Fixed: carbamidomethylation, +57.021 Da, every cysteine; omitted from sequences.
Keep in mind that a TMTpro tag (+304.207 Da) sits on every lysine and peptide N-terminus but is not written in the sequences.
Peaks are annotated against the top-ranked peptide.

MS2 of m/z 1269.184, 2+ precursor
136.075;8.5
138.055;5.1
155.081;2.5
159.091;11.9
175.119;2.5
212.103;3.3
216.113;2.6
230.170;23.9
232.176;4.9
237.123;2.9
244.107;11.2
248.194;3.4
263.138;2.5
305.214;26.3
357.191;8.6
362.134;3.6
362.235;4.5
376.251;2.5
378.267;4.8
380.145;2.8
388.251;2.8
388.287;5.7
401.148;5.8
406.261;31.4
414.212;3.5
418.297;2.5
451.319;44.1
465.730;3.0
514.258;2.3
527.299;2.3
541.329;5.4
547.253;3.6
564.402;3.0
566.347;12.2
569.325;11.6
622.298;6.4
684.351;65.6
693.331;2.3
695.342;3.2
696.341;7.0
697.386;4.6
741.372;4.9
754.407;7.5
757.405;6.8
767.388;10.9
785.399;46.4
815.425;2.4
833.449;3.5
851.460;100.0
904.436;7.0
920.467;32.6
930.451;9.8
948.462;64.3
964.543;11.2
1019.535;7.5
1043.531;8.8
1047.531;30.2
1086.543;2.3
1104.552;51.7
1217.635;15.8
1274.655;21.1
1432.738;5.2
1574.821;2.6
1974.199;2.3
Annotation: y1 +K = 451.319 | y2 +D = 566.347 | y3 +M = 697.386 | y4 +G = 754.407 | y5 +P = 851.460 | y6 +I = 964.543 | b1 +T = 406.261 | b2 +Y = 569.325 | b3 +D = 684.351 | b4 +T = 785.399 | b5 +Y = 948.462 | b6 +V = 1047.531 | b7 +G = 1104.552 | b8 +I = 1217.635 | b9 +G = 1274.655 | y5-H2O = 833.449 | b4-H2O = 767.388 | b5-H2O = 930.451 | b7-H2O = 1086.543 | a1 = 378.267 | a2 = 541.329 | a4 = 757.405 | a5 = 920.467 | a6 = 1019.535 | internal-PG = 155.081 | internal-GW-CO = 216.113 | internal-GW = 244.107 | internal-YV = 263.138 | internal-IGW = 357.191 | internal-YDT-H2O = 362.134 | internal-YDT = 380.145 | internal-PGMD = 401.148 | internal-GIGW = 414.212 | immonium Y = 136.075 | immonium W = 159.091 | whole tag = 305.214
Leading candidate: TYDTYVGIGWLIPGMDK
Reliability: confident, 99%
PTMs: only the fixed ones | Calculated mass: 2536.3533 Da | Share of listed intensity explained: 84% | Protein's organism: Mus musculus | Order not fixed by the main ion series: W10-L11

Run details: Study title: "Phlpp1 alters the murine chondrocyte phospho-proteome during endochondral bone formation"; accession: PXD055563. The sample was obtained from Mus musculus. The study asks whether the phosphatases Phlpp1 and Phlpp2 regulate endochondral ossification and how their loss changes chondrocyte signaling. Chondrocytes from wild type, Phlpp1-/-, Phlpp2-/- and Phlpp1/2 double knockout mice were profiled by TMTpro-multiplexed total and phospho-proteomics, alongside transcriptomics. Recorded for this sample: material: chondrocytes; extract: total protein (unenriched); fraction: 05. The peptides result from digestion with trypsin. For these measurements the instrument was Orbitrap Fusion Lumos.